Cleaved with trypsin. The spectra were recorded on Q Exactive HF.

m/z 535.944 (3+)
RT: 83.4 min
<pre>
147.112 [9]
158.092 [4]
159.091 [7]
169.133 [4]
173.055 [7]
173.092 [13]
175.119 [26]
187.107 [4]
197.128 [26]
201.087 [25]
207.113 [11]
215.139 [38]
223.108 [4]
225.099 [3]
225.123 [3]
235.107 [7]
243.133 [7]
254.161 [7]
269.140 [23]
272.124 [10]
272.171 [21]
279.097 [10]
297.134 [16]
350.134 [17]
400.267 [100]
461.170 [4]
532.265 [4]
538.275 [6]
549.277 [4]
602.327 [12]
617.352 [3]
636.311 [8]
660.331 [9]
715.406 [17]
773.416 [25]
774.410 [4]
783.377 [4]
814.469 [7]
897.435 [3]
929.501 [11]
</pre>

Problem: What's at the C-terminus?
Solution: Lysine, written K.

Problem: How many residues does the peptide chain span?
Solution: 14 residues in total.

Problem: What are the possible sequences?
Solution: EIAEAYDVLSDPRK [high, 99%]

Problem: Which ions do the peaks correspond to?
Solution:
mz,ion
147.112,y1
400.267,y3
602.327,y5
715.406,y6
814.469,y7
929.501,y8
243.133,b2
538.275,y9-NH3^2+
225.123,b2-H2O
215.139,a2
173.092,internal-AE-CO
201.087,internal-AE
207.113,internal-AY-CO
235.107,internal-AY
254.161,internal-PR
272.124,internal-AEA
279.097,internal-YD
350.134,internal-AYD

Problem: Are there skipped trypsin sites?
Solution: 1 missed: after R13.